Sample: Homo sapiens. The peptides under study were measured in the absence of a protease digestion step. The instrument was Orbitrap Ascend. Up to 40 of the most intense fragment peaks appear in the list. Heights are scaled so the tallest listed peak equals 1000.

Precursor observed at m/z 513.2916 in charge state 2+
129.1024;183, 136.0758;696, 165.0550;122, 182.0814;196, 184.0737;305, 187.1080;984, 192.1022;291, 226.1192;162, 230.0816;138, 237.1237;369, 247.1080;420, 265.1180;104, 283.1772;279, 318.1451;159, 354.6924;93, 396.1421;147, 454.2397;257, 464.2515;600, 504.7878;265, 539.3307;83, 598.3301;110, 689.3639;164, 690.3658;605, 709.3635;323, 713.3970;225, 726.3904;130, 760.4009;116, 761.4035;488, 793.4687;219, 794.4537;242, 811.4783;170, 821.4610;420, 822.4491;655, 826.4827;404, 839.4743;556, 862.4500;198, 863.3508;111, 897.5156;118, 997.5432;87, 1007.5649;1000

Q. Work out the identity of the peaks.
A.
m/z 187.11: y_2 +PA
m/z 713.40: y_6
m/z 826.48: y_7 +I
m/z 897.52: y_8 +A
m/z 598.33: b_5
m/z 726.39: b_6 +Q
m/z 839.47: b_7 +L
m/z 709.36: b_6-NH3
m/z 354.69: b_6-H2O++
m/z 821.46: b_7-H2O
m/z 822.45: b_7-NH3
m/z 811.48: a_7

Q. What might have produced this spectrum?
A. {"QAIERQLPA": 0.99}

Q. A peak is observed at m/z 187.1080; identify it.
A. The ion y_2 gives the peak at m/z 187.1080; it corresponds to the last 2 residues (PA), charge 1+.

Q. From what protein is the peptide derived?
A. Nischarin (NISCH, Q9Y2I1), residues 612 to 620.

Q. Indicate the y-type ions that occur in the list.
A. y2, y6, y7 and y8.